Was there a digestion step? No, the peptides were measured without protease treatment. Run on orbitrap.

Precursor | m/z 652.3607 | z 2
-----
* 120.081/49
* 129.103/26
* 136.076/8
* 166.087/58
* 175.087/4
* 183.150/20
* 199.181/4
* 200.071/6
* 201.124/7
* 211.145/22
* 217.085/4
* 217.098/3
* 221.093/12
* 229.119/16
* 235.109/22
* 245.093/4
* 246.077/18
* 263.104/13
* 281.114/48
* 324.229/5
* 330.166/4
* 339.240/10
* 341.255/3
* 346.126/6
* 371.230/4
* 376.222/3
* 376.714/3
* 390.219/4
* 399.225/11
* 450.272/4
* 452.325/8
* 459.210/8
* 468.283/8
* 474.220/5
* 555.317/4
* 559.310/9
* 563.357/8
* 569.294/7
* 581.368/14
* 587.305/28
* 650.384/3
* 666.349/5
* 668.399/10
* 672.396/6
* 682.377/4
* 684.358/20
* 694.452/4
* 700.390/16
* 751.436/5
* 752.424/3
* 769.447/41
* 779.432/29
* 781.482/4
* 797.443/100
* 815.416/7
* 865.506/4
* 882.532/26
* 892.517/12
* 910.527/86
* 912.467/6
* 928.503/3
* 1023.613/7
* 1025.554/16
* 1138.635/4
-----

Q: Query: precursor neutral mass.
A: The neutral mass is 1302.707 Da, from (m/z − 1.00728) × 2.

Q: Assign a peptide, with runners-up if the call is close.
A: LPIKESEIIDF [99%]

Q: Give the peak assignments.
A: y1 at 166.087; y2 at 281.114; b2 at 211.145; b3 at 324.229; b4 at 452.325; b5 at 581.368; b6 at 668.399; b7 at 797.443; b7^2 at 399.225; b8 at 910.527; b9 at 1023.613; b10 at 1138.635; y2-H2O at 263.104; y10-NH3^2 at 587.305; b5-H2O at 563.357; b6-H2O at 650.384; b7-H2O at 779.432; b7-H2O^2 at 390.219; b8-H2O at 892.517; a2 at 183.150; a7 at 769.447; a8 at 882.532; internal-ID-CO at 201.124; internal-ES at 217.085; internal-ID at 229.119; internal-SEI at 330.166; internal-PIK at 339.240; internal-ESE at 346.126; internal-IKE at 371.230; internal-ESEI at 459.210; internal-PIKE at 468.283; internal-KESE at 474.220; internal-PIKES at 555.317; internal-PIKESE at 684.358; Imm-F at 120.081

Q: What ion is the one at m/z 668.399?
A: m/z: 668.399 | Ion: b6 | Description: the first 6 residues (LPIKES), charge 1+

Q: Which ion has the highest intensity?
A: The m/z 797.443 peak is b7, meaning the first 7 residues (LPIKESE), charge 1+.